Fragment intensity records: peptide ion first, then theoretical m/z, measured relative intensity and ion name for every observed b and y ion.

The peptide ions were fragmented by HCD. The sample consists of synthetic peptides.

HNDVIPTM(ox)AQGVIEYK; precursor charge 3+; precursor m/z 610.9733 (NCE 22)
147.113 (5) (y1),
252.109 (2) (b2),
310.176 (11) (y2),
338.674 (2) (b6^2),
367.136 (1) (b3),
389.198 (2) (b7^2),
418.729 (2) (y7^2),
439.219 (6) (y3),
462.716 (6) (b8^2),
466.204 (15) (b4),
498.234 (5) (b9^2),
527.766 (7) (y9^2),
552.303 (10) (y4),
562.264 (5) (b10^2),
578.289 (1) (y10^2),
579.289 (100) (b5),
590.774 (7) (b11^2),
626.816 (77) (y11^2),
640.309 (5) (b12^2),
651.371 (4) (y5),
676.341 (1) (b6),
696.851 (2) (b13^2),
708.393 (32) (y6),
761.372 (2) (b14^2),
777.389 (9) (b7),
836.451 (12) (y7),
907.488 (23) (y8),
924.424 (5) (b8),
995.461 (5) (b9),
1054.524 (7) (y9),
1155.571 (2) (y10),
1252.624 (2) (y11)

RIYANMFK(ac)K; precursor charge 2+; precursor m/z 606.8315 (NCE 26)
147.113 (50) (y1),
270.192 (4) (b2),
317.218 (69) (y2),
433.256 (4) (b3),
464.287 (19) (y3),
504.293 (8) (b4),
533.779 (10) (b8^2),
595.327 (9) (y4),
618.336 (23) (b5),
709.370 (3) (y5),
749.376 (38) (b6),
780.407 (8) (y6),
896.445 (98) (b7),
943.471 (8) (y7),
1056.555 (8) (y8),
1066.550 (100) (b8)

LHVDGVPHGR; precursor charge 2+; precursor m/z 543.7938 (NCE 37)
175.119 (7) (y1),
232.140 (5) (y2),
251.150 (100) (b2),
350.219 (16) (b3),
466.252 (34) (y4),
487.252 (26) (y9^2),
522.267 (3) (b5),
622.342 (67) (y6),
737.369 (66) (y7),
836.437 (79) (y8)

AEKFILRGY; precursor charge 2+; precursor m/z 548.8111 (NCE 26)
201.087 (8) (b2),
329.182 (5) (b3),
395.204 (6) (y3),
429.763 (4) (b7^2),
448.771 (42) (y7^2),
476.250 (15) (b4),
508.288 (21) (y4),
513.293 (7) (y8^2),
589.334 (4) (b5),
621.372 (45) (y5),
702.419 (1) (b6),
768.440 (100) (y6),
896.535 (26) (y7)

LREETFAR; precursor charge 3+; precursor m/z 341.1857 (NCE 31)
175.119 (69) (y1),
197.116 (7) (y3^2),
246.156 (100) (y2),
264.642 (2) (b4^2),
270.192 (19) (b2),
393.224 (84) (y3),
399.235 (17) (b3),
454.733 (15) (y7^2),
494.272 (20) (y4),
528.278 (39) (b4),
623.315 (1) (y5),
629.325 (12) (b5),
752.357 (1) (y6)

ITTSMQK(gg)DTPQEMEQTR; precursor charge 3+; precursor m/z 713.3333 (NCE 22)
175.119 (4) (y1),
215.139 (31) (b2),
276.167 (4) (y2),
404.225 (6) (y3),
509.735 (64) (y8^2),
510.245 (29) (b8^2),
533.268 (15) (y4),
534.259 (6) (b5),
560.259 (14) (y9^2),
560.769 (14) (b9^2),
662.318 (7) (b6),
664.308 (29) (y5),
738.841 (15) (y11^2),
793.351 (19) (y6),
802.870 (20) (y12^2),
803.366 (21) (b13^2),
868.391 (22) (y13^2),
911.907 (23) (y14^2),
921.409 (10) (y7),
962.430 (100) (y15^2),
1012.954 (34) (y16^2),
1018.462 (38) (y8),
1019.483 (21) (b8),
1119.510 (7) (y9),
1120.530 (15) (b9),
1234.537 (8) (y10)

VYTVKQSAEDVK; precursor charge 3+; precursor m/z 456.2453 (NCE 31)
147.113 (69) (y1),
246.181 (100) (y2),
263.139 (23) (b2),
361.208 (9) (y3),
364.187 (4) (b3),
388.693 (2) (y7^2),
452.740 (58) (y8^2),
490.251 (11) (y4),
502.275 (18) (y9^2),
552.798 (72) (y10^2),
561.288 (11) (y5),
634.330 (51) (y11^2),
648.320 (33) (y6),
776.378 (29) (y7),
904.473 (33) (y8),
1003.542 (6) (y9)

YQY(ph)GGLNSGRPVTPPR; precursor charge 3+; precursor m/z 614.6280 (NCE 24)
292.129 (21) (b2),
369.224 (2) (y3),
440.262 (2) (y8^2),
483.778 (3) (y9^2),
535.159 (8) (b3),
540.799 (6) (y10^2),
588.745 (3) (b10^2),
592.180 (1) (b4),
597.341 (2) (y11^2),
625.852 (5) (y12^2),
654.363 (29) (y13^2),
666.393 (4) (y6),
775.877 (100) (y14^2),
839.907 (3) (y15^2)

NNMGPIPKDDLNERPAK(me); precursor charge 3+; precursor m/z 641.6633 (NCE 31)
161.128 (1) (y1),
229.093 (45) (b2),
329.218 (3) (y3),
360.134 (12) (b3),
417.155 (2) (b4),
421.248 (13) (y7^2),
478.762 (5) (y8^2),
485.319 (2) (y4),
536.275 (2) (y9^2),
600.323 (6) (y10^2),
648.849 (100) (y11^2),
753.917 (26) (y13^2),
782.428 (70) (y14^2),
841.489 (5) (y7),
847.948 (30) (y15^2),
956.516 (6) (y8),
1071.543 (6) (y9),
1082.494 (2) (b10),
1296.691 (18) (y11)

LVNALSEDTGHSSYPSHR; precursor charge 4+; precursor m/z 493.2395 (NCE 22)
213.160 (26) (b2),
248.635 (7) (y4^2),
327.203 (7) (b3),
376.844 (2) (y10^3),
398.240 (8) (b4),
399.210 (2) (y3),
458.201 (2) (y12^3),
487.211 (16) (y13^3),
496.263 (12) (y4),
511.324 (3) (b5),
514.239 (3) (y9^2),
524.906 (15) (y14^3),
548.585 (8) (y15^3),
564.763 (7) (y10^2),
586.599 (32) (y16^3),
619.622 (7) (y17^3),
622.276 (15) (y11^2),
686.797 (21) (y12^2),
730.313 (100) (y13^2),
786.856 (60) (y14^2),
822.374 (9) (y15^2),
833.390 (3) (y7)